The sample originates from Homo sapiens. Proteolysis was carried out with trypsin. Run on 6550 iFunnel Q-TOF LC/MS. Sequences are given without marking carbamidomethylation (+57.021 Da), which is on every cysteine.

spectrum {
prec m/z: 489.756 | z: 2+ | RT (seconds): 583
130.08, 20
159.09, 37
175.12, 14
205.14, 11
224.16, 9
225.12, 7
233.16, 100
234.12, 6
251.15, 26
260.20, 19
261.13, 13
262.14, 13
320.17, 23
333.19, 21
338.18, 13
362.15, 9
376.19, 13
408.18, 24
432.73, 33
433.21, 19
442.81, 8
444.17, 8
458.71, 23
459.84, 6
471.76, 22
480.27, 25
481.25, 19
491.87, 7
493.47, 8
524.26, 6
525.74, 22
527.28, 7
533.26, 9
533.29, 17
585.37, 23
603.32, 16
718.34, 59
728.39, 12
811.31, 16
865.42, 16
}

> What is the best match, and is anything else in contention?
LFDANKDR
Confidence: highly likely, 95%
Alternatives: n/a

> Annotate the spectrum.
175.12	y(1)
233.16	a(2)
376.19	b(3)
433.21	y(7)²⁺
603.32	y(5)
718.34	y(6)
865.42	y(7)